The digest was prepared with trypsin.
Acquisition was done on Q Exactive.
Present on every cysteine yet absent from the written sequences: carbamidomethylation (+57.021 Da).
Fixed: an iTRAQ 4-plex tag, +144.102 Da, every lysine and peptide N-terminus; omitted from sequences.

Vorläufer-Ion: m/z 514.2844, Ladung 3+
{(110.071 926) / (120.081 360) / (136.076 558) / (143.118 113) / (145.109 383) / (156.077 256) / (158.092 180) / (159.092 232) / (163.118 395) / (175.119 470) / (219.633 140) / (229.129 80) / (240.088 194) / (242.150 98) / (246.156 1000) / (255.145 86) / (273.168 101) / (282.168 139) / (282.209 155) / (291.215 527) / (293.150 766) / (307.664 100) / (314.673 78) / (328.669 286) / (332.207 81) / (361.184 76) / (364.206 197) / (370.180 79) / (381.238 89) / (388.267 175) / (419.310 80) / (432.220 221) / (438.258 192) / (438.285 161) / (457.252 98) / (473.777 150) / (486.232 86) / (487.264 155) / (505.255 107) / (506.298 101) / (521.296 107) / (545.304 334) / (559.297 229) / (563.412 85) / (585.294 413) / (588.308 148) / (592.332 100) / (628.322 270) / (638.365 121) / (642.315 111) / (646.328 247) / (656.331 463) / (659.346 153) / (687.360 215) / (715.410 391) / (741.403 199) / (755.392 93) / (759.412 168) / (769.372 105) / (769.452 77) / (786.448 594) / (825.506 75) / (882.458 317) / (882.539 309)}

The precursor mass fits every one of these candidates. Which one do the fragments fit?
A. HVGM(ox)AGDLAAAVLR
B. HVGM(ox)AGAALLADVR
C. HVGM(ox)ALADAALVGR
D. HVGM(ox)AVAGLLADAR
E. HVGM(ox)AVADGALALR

Answer: D

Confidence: 99%
Assignments:
m/z 110.071: H immonium
m/z 145.109: cleaved tag
m/z 158.092: y1-17
m/z 175.119: y1
m/z 219.633: b3^2
m/z 229.129: y2-17
m/z 242.150: internal AVA
m/z 246.156: y2
m/z 282.168: b1
m/z 293.150: b4^2
m/z 328.669: b5^2
m/z 361.184: y3
m/z 381.238: b2
m/z 432.220: y4
m/z 438.258: b3
m/z 521.296: b4-64
m/z 545.304: y5
m/z 585.294: b4
m/z 592.332: b5-64
m/z 656.331: b5
m/z 715.410: y7
m/z 755.392: b6
m/z 786.448: y8